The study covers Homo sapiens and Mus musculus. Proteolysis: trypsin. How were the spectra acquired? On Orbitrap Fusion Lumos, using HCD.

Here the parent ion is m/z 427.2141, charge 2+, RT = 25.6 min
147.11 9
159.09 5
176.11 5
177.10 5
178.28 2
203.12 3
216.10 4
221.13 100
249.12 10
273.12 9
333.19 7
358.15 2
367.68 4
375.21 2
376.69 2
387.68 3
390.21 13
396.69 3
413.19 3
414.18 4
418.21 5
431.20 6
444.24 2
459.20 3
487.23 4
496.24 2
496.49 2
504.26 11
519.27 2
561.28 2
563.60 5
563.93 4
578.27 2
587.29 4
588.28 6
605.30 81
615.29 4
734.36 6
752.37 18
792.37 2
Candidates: {"TFTNGWK": 0.99}
PTMs: none
Calculated mass: 852.4130 Da
Precursor error: +0.8 ppm
Share of listed intensity explained: 82%
Bonds covered: 6 of 6
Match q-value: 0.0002
Protein: Trinucleotide repeat-containing gene 6A protein (TNRC6A, Q8NDV7)
Location: 636-642
Protein's organism: Homo sapiens
Neutral mass: 852.414 Da
Ion assignments: 147.11 is y1, 333.19 is y2, 390.21 is y3, 504.26 is y4, 605.30 is y5, 752.37 is y6, 376.69 is y6++, 249.12 is b2, 487.23 is y4-NH3, 587.29 is y5-H2O, 588.28 is y5-NH3, 734.36 is y6-H2O, 367.68 is y6-H2O++, 221.13 is a2, 418.21 is p-H2O++, 216.10 is internal TN, 273.12 is internal TNG, 358.15 is internal NGW, 459.20 is internal TNGW, 159.09 is immonium W